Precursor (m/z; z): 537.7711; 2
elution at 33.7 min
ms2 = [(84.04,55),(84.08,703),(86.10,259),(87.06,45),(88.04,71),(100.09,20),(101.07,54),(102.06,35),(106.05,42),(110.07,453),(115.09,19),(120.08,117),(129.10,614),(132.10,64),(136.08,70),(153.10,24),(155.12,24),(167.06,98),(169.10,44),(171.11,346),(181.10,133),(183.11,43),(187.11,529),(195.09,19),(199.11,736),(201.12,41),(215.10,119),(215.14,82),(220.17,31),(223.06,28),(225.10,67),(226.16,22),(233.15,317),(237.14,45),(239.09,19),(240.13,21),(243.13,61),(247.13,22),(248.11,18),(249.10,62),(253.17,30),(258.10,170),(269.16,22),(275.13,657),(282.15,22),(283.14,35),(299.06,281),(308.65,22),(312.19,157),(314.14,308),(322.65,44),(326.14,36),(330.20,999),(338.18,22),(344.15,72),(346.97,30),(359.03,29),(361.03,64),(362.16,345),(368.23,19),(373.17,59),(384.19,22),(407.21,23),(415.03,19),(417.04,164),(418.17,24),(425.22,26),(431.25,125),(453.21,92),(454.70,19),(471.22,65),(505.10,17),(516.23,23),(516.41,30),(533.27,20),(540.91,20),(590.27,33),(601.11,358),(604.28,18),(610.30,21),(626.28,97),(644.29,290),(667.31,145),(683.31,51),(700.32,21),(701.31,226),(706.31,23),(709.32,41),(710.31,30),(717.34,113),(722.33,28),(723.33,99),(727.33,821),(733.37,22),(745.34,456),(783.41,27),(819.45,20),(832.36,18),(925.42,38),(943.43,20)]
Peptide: HHSPGQTPTL (very strong)
PTMs: none; Molecular formula: C46H71N15O15; Theoretical neutral mass: 1073.5254 Da; Mass error: +2.1 ppm; Intensity explained: 57%; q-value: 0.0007; Measured neutral mass: 1073.528 Da
Peak labels:
84.04 imm. Q-NH3
86.10 imm. L/I
101.07 imm. Q
110.07 imm. H
132.10 y1
171.11 int(TP-CO)
181.10 int(TP-H2O)
199.11 int(TP)
215.14 y2-H2O
225.10 int(HS)
233.15 y2
247.13 a2
275.13 b2
283.14 int(PGQ)
312.19 y3-H2O
314.14 b6-NH3++
322.65 b6++
330.20 y3
344.15 b3-H2O
362.16 b3
373.17 b7++
384.19 int(PGQT)
431.25 y4
516.23 b5
626.28 b6-H2O
644.29 b6
717.34 a7
727.33 b7-H2O
745.34 b7
925.42 b9-H2O
943.43 b9

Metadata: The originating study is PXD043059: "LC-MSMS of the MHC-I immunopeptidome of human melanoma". Source organism: Homo sapiens. Experimental condition: extract: MHC class I immunoprecipitated peptides. Protease treatment was omitted before the peptides were measured. Spectrometer: orbitrap.